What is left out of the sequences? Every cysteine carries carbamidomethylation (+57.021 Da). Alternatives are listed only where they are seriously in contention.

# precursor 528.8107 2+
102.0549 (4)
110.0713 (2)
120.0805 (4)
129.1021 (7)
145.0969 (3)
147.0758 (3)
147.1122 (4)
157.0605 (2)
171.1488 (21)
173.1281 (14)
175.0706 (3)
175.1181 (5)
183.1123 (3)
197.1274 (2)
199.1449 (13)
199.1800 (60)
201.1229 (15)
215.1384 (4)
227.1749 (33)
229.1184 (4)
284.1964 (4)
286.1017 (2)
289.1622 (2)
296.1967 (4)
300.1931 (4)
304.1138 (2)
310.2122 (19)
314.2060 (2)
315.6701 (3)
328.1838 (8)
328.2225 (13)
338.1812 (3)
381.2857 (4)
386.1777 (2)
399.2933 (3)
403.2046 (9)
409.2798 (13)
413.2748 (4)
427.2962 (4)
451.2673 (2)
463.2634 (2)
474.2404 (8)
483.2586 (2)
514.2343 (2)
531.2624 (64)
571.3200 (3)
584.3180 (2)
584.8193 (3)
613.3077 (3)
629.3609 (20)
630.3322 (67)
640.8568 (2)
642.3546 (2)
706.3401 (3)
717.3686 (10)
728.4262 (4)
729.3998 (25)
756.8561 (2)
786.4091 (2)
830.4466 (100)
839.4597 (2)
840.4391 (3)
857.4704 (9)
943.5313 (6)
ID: IITVVGAGGNR
Match probability: 99%
PTMs: none
Chemical formula: C45H81N15O14
Mass error: -1.8 ppm
Share of listed intensity explained: 74%
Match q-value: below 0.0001
Precursor neutral mass: 1055.607 Da
Fragment annotation:
102.0549 (4) (?)
110.0713 (2) (?)
120.0805 (4) (?)
129.1021 (7) (?)
145.0969 (3) (?)
147.0758 (3) (?)
147.1122 (4) (?)
157.0605 (2) (?)
171.1488 (21) (?)
173.1281 (14) (internal TV-CO)
175.0706 (3) (?)
175.1181 (5) (y1)
183.1123 (3) (internal TV-H2O)
197.1274 (2) (internal IT-H2O)
199.1449 (13) (?)
199.1800 (60) (a2)
201.1229 (15) (internal TV)
215.1384 (4) (internal IT)
227.1749 (33) (b2)
229.1184 (4) (?)
284.1964 (4) (?)
286.1017 (2) (?)
289.1622 (2) (y2)
296.1967 (4) (internal ITV-H2O)
300.1931 (4) (internal TVV)
304.1138 (2) (?)
310.2122 (19) (b3-H2O)
314.2060 (2) (internal ITV)
315.6701 (3) (y7++)
328.1838 (8) (?)
328.2225 (13) (b3)
338.1812 (3) (?)
381.2857 (4) (?)
386.1777 (2) (y4-NH3)
399.2933 (3) (?)
403.2046 (9) (y4)
409.2798 (13) (b4-H2O)
413.2748 (4) (internal ITVV)
427.2962 (4) (?)
451.2673 (2) (?)
463.2634 (2) (y10-H2O++)
474.2404 (8) (y5)
483.2586 (2) (?)
514.2343 (2) (y6-NH3)
531.2624 (64) (y6)
571.3200 (3) (?)
584.3180 (2) (?)
584.8193 (3) (?)
613.3077 (3) (y7-NH3)
629.3609 (20) (?)
630.3322 (67) (y7)
640.8568 (2) (?)
642.3546 (2) (?)
706.3401 (3) (?)
717.3686 (10) (?)
728.4262 (4) (?)
729.3998 (25) (y8)
756.8561 (2) (?)
786.4091 (2) (?)
830.4466 (100) (y9)
839.4597 (2) (?)
840.4391 (3) (?)
857.4704 (9) (?)
943.5313 (6) (y10)
Likely also present: VVEVPASNLK, charge 2, m/z 528.31; its peaks: 147.1122 y1; 199.1449 b2; 328.1838 b3; 629.3609 y6; 728.4262 y7; 857.4704 y8

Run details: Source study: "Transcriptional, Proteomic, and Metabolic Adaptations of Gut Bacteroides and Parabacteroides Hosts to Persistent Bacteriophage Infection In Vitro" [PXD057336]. Digested with trypsin. Acquired on Orbitrap Exploris 480 with HCD.